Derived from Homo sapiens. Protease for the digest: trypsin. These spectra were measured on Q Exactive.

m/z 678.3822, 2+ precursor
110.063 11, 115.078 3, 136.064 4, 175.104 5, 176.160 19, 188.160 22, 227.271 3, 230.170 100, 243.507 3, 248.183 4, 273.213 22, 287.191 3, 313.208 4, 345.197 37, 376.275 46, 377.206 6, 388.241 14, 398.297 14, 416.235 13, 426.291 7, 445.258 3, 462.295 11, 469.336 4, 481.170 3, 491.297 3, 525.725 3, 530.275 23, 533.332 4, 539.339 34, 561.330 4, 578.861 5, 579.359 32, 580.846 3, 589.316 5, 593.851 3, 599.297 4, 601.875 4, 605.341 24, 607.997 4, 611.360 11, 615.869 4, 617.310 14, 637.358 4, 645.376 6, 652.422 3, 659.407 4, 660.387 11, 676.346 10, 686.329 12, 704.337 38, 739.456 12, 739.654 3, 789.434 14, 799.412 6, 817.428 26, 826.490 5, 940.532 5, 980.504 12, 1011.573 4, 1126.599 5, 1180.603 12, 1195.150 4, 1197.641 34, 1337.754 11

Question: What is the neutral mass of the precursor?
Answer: 1354.750 Da, calculated as (m/z − 1.00728) × 2.

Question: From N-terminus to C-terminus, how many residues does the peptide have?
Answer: Its length is 8 residues.

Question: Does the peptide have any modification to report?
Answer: Yes, it is modified: a TMT 6/10/11-plex tag on the N-terminus and a TMT 6/10/11-plex tag on K8.

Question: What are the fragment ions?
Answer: 376.275 (y(1)); 539.339 (y(2)); 652.422 (y(3)); 739.456 (y(4)); 826.490 (y(5)); 940.532 (y(6)); 1011.573 (y(7)); 345.197 (b(1)); 416.235 (b(2)); 530.275 (b(3)); 617.310 (b(4)); 704.337 (b(5)); 817.428 (b(6)); 599.297 (b(4)-H2O); 686.329 (b(5)-H2O); 799.412 (b(6)-H2O); 388.241 (a(2)); 589.316 (a(4)); 676.346 (a(5)); 789.434 (a(6)); 230.170 (tag ion)

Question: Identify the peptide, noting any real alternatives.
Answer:
  [+229.1629]-DANSSIYK[+229.1629]: firm

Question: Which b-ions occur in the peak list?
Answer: b1, b2, b3, b4, b5 and b6.